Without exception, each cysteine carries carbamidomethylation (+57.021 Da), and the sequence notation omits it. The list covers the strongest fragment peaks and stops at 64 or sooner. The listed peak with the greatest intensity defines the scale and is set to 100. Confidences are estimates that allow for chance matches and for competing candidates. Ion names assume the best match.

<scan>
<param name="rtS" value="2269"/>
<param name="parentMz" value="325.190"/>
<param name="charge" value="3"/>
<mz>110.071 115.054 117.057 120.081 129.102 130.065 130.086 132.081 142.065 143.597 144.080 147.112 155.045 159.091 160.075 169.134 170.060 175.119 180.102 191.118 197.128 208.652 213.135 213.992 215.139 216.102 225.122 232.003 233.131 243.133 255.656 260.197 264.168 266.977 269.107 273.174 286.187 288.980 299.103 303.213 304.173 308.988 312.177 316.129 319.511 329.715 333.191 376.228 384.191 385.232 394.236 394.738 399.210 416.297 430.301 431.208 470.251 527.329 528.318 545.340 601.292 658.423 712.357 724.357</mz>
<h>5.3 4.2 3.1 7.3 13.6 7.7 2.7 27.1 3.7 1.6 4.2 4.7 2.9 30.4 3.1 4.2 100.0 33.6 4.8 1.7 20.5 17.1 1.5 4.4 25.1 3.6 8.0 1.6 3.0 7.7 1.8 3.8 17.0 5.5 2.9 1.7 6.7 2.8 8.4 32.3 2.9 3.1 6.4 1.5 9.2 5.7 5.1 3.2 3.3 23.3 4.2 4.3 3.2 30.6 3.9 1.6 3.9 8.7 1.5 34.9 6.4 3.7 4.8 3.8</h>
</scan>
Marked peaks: 175.119: y1, 303.213: y2, 416.297: y3, 208.652: y3(2+), 545.340: y4, 273.174: y4(2+), 658.423: y5, 329.715: y5(2+), 394.236: y6(2+), 316.129: b2, 286.187: y2-NH3, 143.597: y2-NH3(2+), 527.329: y4-H2O, 528.318: y4-NH3, 264.168: y4-H2O(2+), 385.232: y6-H2O(2+), 319.511: p-NH3(3+), 215.139: int EL-CO, 225.122: int EL-H2O, 243.133: int EL, 159.091: imm W
Possible sequences:
- WELELKR: probable, 90%
Mods: none
Theoretical neutral mass: 972.5393 Da
Backbone bonds with an ion: 6 of 6

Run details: The sample was prepared from Homo sapiens. The peptides result from digestion with trypsin. The technique used to fragment the peptides was HCD.